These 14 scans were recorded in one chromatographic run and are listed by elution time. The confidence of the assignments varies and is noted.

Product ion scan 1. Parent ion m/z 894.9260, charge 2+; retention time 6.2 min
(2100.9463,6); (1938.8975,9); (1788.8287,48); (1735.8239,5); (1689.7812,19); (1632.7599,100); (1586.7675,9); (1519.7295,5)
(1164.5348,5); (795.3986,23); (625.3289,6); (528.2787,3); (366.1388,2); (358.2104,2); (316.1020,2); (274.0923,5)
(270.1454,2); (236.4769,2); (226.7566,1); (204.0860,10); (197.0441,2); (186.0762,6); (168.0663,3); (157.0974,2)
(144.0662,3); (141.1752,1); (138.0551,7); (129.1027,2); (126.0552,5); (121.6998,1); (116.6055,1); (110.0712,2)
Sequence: VGP(ox)P(ox)GPSGNAGAP(ox)GPP(ox)GPGGK, long shot, 35%; none of these, likely, 65%
Matched peaks: 1632.7599 y(19)+; 795.3986 y(9)+; 1689.7812 y(20)+; 625.3289 y(7)+; 1164.5348 b(14)+; 1519.7295 y(18)+; 528.2787 y(6)+; 129.1027 a(2)+; 358.2104 y(4)+; 270.1454 b(3)+; 157.0974 b(2)+

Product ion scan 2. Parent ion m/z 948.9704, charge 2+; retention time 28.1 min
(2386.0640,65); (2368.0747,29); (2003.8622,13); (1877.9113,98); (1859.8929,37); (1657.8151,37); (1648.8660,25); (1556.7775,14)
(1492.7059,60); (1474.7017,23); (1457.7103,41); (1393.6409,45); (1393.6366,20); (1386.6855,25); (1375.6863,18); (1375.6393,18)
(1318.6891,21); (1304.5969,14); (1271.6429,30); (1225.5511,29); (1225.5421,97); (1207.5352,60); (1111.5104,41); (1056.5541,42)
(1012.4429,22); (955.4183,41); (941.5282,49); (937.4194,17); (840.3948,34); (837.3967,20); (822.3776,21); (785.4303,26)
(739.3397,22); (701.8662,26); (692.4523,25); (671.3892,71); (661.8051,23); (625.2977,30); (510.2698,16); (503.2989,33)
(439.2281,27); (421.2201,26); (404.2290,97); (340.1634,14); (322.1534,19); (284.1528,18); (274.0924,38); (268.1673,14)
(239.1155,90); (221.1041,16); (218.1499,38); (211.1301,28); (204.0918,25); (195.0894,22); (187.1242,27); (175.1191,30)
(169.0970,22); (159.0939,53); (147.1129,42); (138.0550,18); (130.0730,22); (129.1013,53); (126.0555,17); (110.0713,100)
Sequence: HTTVADNTN(deam)GVNPAVWAK picked at isotope +1, very likely, 90%
Modified residues: deamidation on N9 | Intensity explained: 69% | Bonds covered: 16 of 17
Matched peaks: 110.0713 H immonium; 1225.5421 b(12)+; 404.2290 y(3)+; 239.1155 b(2)+; 671.3892 y(6)+; 1207.5352 b(12)-H2O+; 1492.7059 b(15)+; 129.1013 y(1)-H2O+; 159.0939 W immonium; 941.5282 y(9)+; 1056.5541 y(10)+; 147.1129 y(1)+; 1457.7103 y(14)+; 1111.5104 b(11)+; 955.4183 b(9)+; 218.1499 y(2)+; 1657.8151 y(16)+; 840.3948 b(8)+; 503.2989 y(4)+; 625.2977 b(6)+; 1271.6429 y(12)+; 439.2281 b(4)+; 421.2201 b(4)-H2O+; 785.4303 y(7)+; 1386.6855 y(13)+; 1474.7017 b(15)-H2O+; 661.8051 b(13)++; 1012.4429 b(10)+; 169.0970 internal-PA; 739.3397 b(7)+; 822.3776 b(8)-H2O+; 1393.6366 b(14)+; 322.1534 b(3)-H2O+; 1375.6393 b(14)-H2O+; 937.4194 b(9)-H2O+; 221.1041 b(2)-H2O+; 510.2698 b(5)+; 1556.7775 y(15)+; 1304.5969 b(13)-H2O+; 340.1634 b(3)+; 268.1673 internal-PAV

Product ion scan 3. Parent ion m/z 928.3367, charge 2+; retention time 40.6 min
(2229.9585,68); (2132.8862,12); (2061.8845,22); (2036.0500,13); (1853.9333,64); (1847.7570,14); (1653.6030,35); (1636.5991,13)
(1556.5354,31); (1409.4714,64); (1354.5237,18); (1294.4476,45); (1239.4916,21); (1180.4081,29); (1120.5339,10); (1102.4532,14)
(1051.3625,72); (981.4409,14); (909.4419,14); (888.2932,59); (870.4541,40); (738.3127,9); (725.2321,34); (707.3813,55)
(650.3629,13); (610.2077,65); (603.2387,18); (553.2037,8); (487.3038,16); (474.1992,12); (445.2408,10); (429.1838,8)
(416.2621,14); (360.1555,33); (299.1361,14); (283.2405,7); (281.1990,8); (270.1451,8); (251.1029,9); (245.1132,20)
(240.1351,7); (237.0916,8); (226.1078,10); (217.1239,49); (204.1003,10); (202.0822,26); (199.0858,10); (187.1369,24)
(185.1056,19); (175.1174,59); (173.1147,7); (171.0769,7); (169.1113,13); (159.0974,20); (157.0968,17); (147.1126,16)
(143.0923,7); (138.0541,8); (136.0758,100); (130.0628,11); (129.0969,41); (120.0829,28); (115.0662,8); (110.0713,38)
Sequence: SNPFDNEYYN(deam)GNC(mmts)DR picked at isotope +1, very likely, 90%
Modified residues: deamidation on N10 and methylthio (MMTS) blocking on C13 | Intensity explained: 47% | Bonds covered: 10 of 14 | Protein: Complement component C9 (EOD39_8751, A0A444U2P1) | Protein positions: 226-240
Matched peaks: 136.0758 Y immonium; 1051.3625 y(8)+; 610.2077 y(5)+; 1409.4714 y(11)+; 175.1174 y(1)+; 888.2932 y(7)+; 1294.4476 y(10)+; 1653.6030 y(13)+; 725.2321 y(6)+; 360.1555 internal-PFD; 1556.5354 y(12)+; 1180.4081 y(9)+; 120.0829 F immonium; 202.0822 b(2)+; 603.2387 internal-PFDNE; 299.1361 b(3)+; 1636.5991 y(13)-NH3+; 474.1992 internal-NPFD; 429.1838 b(4)-NH3+

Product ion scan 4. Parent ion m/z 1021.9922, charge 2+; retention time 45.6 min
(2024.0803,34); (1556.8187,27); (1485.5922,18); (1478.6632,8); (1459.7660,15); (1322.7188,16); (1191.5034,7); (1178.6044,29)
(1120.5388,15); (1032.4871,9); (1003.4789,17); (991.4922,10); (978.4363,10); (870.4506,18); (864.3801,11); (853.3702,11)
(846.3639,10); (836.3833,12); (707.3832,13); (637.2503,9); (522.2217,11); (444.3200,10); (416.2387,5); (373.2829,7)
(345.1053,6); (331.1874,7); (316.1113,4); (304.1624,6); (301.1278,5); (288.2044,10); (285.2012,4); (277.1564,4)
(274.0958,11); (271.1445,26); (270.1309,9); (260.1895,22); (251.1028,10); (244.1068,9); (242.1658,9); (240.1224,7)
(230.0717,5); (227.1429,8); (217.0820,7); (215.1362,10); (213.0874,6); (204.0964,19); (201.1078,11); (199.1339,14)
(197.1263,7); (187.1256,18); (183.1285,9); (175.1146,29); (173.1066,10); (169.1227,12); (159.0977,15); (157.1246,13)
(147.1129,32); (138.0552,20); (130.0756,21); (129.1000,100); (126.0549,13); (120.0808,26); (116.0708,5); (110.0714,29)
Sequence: DYKDDNINYDNDIALIK picked at isotope +1, very likely, 90%
Modified residues: none | Intensity explained: 17% | Bonds covered: 7 of 16 | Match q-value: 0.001 | Protein: Mannan-binding lectin serine protease 2-like (MASP2, A0AAD8D1V6) | Protein positions: 533-549
Matched peaks: 147.1129 y(1)+; 1178.6044 y(10)+; 1485.5922 b(12)+; 836.3833 a(7)+; 522.2217 b(4)+; 864.3801 b(7)+; 251.1028 a(2)+; 444.3200 y(4)+; 846.3639 b(7)-H2O+; 637.2503 b(5)+; 373.2829 y(3)+

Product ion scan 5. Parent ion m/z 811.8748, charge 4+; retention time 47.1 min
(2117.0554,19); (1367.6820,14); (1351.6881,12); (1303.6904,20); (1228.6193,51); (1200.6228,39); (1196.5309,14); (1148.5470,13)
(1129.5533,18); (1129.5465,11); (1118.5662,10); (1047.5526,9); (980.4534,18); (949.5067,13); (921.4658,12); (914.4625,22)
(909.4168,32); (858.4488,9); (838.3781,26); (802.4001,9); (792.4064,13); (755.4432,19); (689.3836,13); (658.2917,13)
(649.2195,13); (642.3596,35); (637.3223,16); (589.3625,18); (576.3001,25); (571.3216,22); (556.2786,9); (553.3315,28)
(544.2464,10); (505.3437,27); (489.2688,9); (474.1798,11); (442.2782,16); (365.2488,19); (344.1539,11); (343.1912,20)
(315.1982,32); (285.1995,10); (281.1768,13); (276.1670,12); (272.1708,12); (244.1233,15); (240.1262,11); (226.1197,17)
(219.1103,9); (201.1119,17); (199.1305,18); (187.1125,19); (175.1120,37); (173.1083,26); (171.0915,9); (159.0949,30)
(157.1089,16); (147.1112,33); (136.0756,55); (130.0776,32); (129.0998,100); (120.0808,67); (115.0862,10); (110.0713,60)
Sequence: GYVYTAGKC(mmts)GLVPVM(ox)AENYDAAAC(mmts)LSSSPAK, likely, 80%; GYVYTAGKC(mmts)GLVP(ox)VMAENYDAAAC(mmts)LSSSPAK, long shot, 10%
Matched peaks under the best match: 136.0756 Y immonium; 147.1112 y(1)+; 909.4168 y(9)+; 315.1982 y(3)+; 838.3781 y(8)+; 576.3001 y(6)+; 980.4534 y(10)+; 689.3836 y(7)+; 489.2688 y(5)+

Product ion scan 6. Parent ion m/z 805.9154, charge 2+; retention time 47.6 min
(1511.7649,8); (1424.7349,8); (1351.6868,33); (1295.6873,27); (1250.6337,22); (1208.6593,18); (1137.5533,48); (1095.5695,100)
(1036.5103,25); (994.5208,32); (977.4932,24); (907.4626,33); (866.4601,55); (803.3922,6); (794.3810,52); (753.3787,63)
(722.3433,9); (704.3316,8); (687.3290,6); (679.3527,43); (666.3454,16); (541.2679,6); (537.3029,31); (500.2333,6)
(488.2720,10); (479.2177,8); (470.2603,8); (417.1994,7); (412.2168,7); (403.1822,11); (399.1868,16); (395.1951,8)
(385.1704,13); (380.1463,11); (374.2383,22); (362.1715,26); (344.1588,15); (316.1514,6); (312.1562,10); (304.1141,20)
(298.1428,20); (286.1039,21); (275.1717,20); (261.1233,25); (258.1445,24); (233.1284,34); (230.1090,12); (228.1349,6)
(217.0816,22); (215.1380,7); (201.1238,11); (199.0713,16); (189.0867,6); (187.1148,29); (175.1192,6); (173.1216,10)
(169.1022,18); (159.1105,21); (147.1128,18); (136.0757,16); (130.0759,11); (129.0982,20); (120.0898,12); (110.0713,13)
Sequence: VSESLTQLSEYVQK, likely, 75%; none of these, long shot, 25%
Matched peaks: 1095.5695 y(9)+; 753.3787 y(6)+; 866.4601 y(7)+; 994.5208 y(8)+; 537.3029 y(4)+; 1295.6873 y(11)+; 258.1445 y(2)-NH3+; 977.4932 y(8)-NH3+; 217.0816 internal-SE; 374.2383 y(3)+; 159.1105 a(2)+; 286.1039 internal-SES-H2O; 298.1428 b(3)-H2O+; 304.1141 internal-SES; 275.1717 y(2)+; 147.1128 y(1)+; 1208.6593 y(10)+; 666.3454 y(5)+; 136.0757 Y immonium; 199.0713 internal-SE-H2O; 385.1704 b(4)-H2O+; 380.1463 internal-SEY; 201.1238 internal-SL; 403.1822 b(4)+; 479.2177 internal-SEYV; 1511.7649 y(13)+; 1424.7349 y(12)+; 417.1994 internal-SESL; 215.1380 internal-LT; 228.1349 internal-VQ; 189.0867 internal-SE-CO; 316.1514 b(3)+

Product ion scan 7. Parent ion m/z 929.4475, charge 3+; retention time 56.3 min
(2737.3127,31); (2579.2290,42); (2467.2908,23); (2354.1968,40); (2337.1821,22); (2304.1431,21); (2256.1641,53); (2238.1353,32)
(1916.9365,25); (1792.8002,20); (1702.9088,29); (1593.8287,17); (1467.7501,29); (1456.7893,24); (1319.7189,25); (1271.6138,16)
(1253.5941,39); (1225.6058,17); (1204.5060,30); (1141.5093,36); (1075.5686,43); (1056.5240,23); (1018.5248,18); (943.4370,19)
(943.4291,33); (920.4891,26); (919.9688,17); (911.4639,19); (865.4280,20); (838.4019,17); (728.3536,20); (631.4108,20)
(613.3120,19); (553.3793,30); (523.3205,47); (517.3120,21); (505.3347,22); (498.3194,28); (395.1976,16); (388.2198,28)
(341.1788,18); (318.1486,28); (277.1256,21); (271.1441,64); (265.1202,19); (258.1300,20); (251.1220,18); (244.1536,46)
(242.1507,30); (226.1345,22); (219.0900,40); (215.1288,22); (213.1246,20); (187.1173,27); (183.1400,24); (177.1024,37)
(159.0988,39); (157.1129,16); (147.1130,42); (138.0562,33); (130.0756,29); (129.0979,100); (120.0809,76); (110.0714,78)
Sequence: HYALGASQDLAGSLFLSSESEQVM(ox)TK picked at isotope +1, very likely, 90%
Modified residues: oxidation on M24 | Intensity explained: 23% | Bonds covered: 8 of 25 | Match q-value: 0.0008
Matched peaks: 110.0714 H immonium; 120.0809 F immonium; 147.1130 y(1)+; 1253.5941 b(13)-H2O+; 1141.5093 y(10)+; 943.4291 b(9)+; 242.1507 internal-ALG; 1056.5240 b(10)+; 865.4280 y(16)++; 613.3120 b(6)+; 838.4019 y(7)+; 1271.6138 b(13)+; 395.1976 y(3)+

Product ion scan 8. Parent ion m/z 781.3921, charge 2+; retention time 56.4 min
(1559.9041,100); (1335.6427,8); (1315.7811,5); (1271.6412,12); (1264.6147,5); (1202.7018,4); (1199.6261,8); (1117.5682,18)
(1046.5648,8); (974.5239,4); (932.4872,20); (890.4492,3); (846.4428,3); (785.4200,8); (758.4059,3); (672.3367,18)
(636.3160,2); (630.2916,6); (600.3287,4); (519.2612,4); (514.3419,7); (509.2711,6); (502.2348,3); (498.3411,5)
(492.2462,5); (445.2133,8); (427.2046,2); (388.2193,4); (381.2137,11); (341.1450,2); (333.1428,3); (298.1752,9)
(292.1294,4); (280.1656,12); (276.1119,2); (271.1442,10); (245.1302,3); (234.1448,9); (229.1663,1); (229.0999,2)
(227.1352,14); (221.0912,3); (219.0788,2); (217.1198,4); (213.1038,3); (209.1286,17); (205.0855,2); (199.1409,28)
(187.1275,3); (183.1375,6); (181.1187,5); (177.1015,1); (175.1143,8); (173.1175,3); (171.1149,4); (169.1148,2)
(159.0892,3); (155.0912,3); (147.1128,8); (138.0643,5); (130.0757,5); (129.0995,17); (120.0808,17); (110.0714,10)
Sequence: (+26)-VTAM(ox)GQFIYQFSK, very likely, 85%; none of these, long shot, 15%
Modified residues: an acetaldehyde adduct on the N-terminus and oxidation on M4 | Intensity explained: 41% | Bonds covered: 11 of 12 | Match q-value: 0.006 | Protein: Serum albumin 2 (EOD39_11471, A0A662YVA5) | Protein positions: 194-206
Matched peaks: 932.4872 y(7)+; 672.3367 y(5)+; 1117.5682 y(9)+; 120.0808 F immonium; 209.1286 b(2)-H2O+; 1271.6412 y(11)-CH4SO+; 280.1656 b(3)-H2O+; 381.2137 y(3)+; 298.1752 b(3)+; 234.1448 y(2)+; 785.4200 y(6)+; 445.2133 b(4)+; 1335.6427 y(11)+; 147.1128 y(1)+; 630.2916 b(6)+; 509.2711 y(4)+; 492.2462 y(4)-NH3+; 1264.6147 y(10)+; 292.1294 internal-YQ; 217.1198 y(2)-NH3+; 890.4492 b(8)+; 502.2348 b(5)+; 427.2046 b(4)-H2O+; 219.0788 internal-AM(ox)

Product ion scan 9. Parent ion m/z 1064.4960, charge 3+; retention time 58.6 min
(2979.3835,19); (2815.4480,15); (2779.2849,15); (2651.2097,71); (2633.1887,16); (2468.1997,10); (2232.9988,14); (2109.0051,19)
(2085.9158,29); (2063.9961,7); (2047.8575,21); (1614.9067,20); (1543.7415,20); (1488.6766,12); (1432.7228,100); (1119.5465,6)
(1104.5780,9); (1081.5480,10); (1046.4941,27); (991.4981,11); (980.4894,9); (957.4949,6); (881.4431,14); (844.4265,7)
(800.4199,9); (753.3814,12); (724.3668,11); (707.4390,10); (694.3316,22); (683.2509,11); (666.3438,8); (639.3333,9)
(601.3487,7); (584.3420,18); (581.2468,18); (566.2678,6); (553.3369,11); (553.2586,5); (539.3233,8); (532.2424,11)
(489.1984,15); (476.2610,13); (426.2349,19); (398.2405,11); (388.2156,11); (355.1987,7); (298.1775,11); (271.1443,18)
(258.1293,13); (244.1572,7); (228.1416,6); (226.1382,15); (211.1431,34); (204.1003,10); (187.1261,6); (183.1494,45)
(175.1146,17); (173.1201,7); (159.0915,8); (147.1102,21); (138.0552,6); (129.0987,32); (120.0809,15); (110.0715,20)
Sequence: IPISGAPSAYFPKEQDC(mmts)EETVQNYSLEK picked at isotope +2, very likely, 90%
Modified residues: methylthio (MMTS) blocking on C17 | Intensity explained: 37% | Bonds covered: 10 of 27 | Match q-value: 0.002 | Protein: S-adenosylmethionine synthase (EOD39_6670, A0A444U9E4) | Protein positions: 372-399
Matched peaks: 2651.2097 y(22)+; 183.1494 a(2)+; 211.1431 b(2)+; 2085.9158 y(17)+; 147.1102 y(1)+; 2979.3835 y(26)+; 426.2349 internal-PISGA; 2633.1887 y(22)-H2O+; 120.0809 F immonium; 2232.9988 y(18)+; 881.4431 y(7)+; 753.3814 y(6)+; 298.1775 internal-PIS; 1081.5480 y(9)+; 1104.5780 b(11)+; 980.4894 y(8)+; 639.3333 y(5)+; 539.3233 b(6)+; 355.1987 internal-PKE; 957.4949 b(10)+

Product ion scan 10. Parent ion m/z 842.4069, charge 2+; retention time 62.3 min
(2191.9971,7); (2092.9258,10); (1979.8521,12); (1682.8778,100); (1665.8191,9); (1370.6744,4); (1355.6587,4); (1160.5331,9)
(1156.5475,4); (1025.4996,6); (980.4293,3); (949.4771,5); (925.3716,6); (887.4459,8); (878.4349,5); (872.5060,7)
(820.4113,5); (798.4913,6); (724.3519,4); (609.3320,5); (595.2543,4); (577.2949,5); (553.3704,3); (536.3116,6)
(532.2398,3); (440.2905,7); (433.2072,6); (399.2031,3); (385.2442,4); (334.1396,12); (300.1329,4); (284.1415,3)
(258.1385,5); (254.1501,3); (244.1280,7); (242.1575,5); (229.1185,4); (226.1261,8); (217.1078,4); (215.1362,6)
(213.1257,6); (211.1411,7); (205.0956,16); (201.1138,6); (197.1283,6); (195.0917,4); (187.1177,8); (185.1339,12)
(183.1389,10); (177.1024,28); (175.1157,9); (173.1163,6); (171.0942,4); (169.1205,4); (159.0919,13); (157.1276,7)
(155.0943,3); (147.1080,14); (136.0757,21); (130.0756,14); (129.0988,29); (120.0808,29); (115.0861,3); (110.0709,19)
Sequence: NIQATMFGPN(deam)SFLSR, toss-up, 60%; none of these, toss-up, 40%
Matched peaks: 120.0808 F immonium; 175.1157 y(1)+; 1025.4996 y(9)+; 878.4349 y(8)+; 609.3320 y(5)+; 724.3519 y(6)+; 1156.5475 y(10)+

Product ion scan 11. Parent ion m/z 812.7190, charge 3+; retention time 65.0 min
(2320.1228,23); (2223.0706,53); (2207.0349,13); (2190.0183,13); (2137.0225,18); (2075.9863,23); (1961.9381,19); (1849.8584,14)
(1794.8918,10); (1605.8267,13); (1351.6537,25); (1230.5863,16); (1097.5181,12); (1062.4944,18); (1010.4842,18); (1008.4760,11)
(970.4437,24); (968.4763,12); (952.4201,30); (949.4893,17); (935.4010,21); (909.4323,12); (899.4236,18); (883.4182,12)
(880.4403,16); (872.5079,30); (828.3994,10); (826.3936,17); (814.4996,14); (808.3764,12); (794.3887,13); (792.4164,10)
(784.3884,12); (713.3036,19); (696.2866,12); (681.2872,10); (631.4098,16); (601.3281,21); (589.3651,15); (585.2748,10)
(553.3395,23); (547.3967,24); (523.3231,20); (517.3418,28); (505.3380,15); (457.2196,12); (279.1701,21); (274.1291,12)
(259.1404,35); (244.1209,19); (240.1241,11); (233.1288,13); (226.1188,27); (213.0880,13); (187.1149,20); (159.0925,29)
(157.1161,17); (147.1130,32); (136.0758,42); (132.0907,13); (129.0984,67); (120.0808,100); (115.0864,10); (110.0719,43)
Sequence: MPQDLPSTLEM(ox)LYADHNDISK picked at isotope +2, likely, 70%; none of these, long shot, 30%
Matched peaks: 110.0719 H immonium; 136.0758 Y immonium; 147.1130 y(1)+; 1062.4944 y(9)+; 899.4236 y(8)+; 1849.8584 y(16)+; 585.2748 b(5)+; 828.3994 y(7)+

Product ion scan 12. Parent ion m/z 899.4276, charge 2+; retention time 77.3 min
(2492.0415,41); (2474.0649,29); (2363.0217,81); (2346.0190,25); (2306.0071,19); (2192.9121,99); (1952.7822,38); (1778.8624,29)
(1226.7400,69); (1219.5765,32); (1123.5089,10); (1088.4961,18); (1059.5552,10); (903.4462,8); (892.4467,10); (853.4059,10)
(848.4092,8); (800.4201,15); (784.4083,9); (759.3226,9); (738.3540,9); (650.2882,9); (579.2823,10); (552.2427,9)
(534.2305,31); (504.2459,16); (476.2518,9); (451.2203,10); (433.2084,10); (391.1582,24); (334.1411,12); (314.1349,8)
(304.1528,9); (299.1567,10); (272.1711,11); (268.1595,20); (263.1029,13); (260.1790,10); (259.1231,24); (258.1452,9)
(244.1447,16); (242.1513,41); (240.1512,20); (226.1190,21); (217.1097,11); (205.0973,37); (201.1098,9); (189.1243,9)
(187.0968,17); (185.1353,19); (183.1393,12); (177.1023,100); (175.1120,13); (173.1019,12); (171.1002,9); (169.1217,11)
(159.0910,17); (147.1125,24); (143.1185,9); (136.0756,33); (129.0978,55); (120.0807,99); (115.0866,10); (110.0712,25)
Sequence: EKQEDELYALGAFDGL, likely, 80%; none of these, long shot, 20%
Matched peaks: 120.0807 F immonium; 136.0756 Y immonium; 1219.5765 b(10)+; 1088.4961 b(9)-H2O+; 504.2459 y(5)-H2O+; 579.2823 y(6)+; 451.2203 y(4)+; 433.2084 y(4)-H2O+; 304.1528 y(3)+; 258.1452 b(2)+; 759.3226 b(6)+; 189.1243 y(2)+

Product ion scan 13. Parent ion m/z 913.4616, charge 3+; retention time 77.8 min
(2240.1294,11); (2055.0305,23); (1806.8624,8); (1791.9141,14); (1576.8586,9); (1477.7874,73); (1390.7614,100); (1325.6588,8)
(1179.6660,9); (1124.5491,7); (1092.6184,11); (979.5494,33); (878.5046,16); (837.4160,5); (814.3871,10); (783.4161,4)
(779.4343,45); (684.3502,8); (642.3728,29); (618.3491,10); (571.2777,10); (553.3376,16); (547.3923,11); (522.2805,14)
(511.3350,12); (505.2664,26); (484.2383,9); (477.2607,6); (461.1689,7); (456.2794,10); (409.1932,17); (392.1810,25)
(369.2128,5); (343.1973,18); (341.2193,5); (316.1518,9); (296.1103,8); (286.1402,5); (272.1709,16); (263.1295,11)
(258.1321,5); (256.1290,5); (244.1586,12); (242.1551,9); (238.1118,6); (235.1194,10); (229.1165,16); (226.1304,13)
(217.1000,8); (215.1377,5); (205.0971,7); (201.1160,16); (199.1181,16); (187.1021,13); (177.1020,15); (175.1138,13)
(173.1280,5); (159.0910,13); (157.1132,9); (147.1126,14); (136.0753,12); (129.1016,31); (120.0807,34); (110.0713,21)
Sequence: LDSPTGIDFSEVSPNSLTVHWLAPR, near certain, 99%
Modified residues: none | Intensity explained: 51% | Bonds covered: 14 of 24 | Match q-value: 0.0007
Matched peaks: 1390.7614 y(12)+; 1477.7874 y(13)+; 779.4343 y(6)+; 120.0807 F immonium; 979.5494 y(8)+; 642.3728 y(5)+; 2055.0305 y(18)+; 110.0713 H immonium; 272.1709 y(2)+; 878.5046 y(7)+; 229.1165 b(2)+; 159.0910 W immonium; 1092.6184 y(9)+; 571.2777 b(6)+; 1179.6660 y(10)+; 1576.8586 y(14)+; 316.1518 b(3)+; 484.2383 internal-PTGID; 684.3502 b(7)+; 369.2128 internal-PTGI; 215.1377 internal-LT; 286.1402 internal-SPT; 256.1290 internal-PTG

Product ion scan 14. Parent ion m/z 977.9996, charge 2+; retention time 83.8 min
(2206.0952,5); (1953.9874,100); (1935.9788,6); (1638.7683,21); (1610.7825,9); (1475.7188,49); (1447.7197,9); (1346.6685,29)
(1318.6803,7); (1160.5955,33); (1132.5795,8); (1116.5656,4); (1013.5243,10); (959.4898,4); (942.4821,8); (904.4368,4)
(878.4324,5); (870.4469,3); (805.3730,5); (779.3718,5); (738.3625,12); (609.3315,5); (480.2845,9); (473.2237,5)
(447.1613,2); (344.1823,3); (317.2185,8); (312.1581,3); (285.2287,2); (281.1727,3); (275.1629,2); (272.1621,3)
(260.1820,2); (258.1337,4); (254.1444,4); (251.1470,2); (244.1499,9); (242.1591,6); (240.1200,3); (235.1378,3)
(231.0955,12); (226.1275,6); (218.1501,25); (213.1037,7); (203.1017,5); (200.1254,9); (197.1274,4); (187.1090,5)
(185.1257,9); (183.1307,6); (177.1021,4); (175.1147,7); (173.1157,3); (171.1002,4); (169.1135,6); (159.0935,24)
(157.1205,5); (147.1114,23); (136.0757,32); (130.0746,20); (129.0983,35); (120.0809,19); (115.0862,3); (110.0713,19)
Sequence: unidentified

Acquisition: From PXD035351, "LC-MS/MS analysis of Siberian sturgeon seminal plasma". The sample was taken from Acipenser baerii. Proteomic characterisation of seminal plasma from mature male Siberian sturgeon after hormone-induced spermiation, combining gel-free LC-MS/MS with 2DE and blue native/SDS-PAGE. There are no experimental groups; six males were sampled and each sample was acquired over several MS1 scan ranges. Sample conditions: material: seminal plasma; treatment: LH-RH injection. enzyme=trypsin. The instrument was Orbitrap Exploris 480.